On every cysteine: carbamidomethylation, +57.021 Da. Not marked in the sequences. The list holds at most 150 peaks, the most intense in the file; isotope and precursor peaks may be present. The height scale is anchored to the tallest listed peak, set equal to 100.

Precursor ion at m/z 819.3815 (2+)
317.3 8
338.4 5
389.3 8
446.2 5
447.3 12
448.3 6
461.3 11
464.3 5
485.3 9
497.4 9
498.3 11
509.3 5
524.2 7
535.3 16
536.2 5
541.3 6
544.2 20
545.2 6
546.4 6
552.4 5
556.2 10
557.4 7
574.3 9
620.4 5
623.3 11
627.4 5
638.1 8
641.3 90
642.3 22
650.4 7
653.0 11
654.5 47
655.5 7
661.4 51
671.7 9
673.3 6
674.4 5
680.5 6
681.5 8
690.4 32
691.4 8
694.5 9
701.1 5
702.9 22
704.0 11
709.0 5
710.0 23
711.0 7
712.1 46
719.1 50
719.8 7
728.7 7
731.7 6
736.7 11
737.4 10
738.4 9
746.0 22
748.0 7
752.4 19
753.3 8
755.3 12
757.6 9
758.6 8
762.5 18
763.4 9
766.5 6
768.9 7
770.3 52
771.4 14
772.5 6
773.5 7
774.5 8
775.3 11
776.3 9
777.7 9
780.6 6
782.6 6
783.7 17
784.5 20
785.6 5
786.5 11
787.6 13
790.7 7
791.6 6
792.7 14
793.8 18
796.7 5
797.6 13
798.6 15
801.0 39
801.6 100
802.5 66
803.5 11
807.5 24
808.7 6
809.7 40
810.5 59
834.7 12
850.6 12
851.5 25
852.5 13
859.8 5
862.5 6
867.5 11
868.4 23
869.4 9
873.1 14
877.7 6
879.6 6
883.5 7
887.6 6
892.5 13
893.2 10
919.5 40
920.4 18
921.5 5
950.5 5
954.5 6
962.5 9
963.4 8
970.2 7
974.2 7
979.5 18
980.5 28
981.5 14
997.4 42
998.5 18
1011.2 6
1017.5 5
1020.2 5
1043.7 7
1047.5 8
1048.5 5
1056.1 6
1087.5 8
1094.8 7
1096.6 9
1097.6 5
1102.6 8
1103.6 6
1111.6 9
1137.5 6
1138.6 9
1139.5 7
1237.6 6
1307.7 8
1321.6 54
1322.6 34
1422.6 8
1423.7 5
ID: SQTPLNNIEPHQME
Conf.: 99%
Elemental formula: C68H108N20O25S
Calculated monoisotopic mass: 1636.7515 Da
Precursor error: -1.9 ppm
Matched intensity: 32%
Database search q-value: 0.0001
Measured neutral mass: 1636.748 Da
Interpreted peaks:
317.3  b3
509.3  b5-H2O
544.2  y4
545.2  y4 isotope
556.2  y9++
623.3  b6-H2O or y5-H2O
641.3  y5 or b6
661.4  y11++
712.1  y12++
737.4  b7-H2O
755.3  b7
770.3  y6
771.4  y6 isotope
810.5  p-H2O++
851.5  b8-NH3
852.5  b8-NH3 isotope
868.4  b8
869.4  b8 isotope
979.5  b9-H2O
980.5  b9-NH3
981.5  b9-NH3 isotope
997.4  y8
998.5  y8 isotope
1111.6  y9
1321.6  y11
1322.6  y11 isotope
1422.6  y12
1423.7  y12 isotope

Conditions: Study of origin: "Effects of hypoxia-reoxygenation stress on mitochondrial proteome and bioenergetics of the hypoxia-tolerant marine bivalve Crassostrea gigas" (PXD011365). The analysed material came from Magallana gigas. Conditions of this sample: material: gill mitochondria; extract: phosphoprotein-enriched mitochondrial proteins. The peptides result from digestion with trypsin. Fragment tolerance: 0.5 m/z.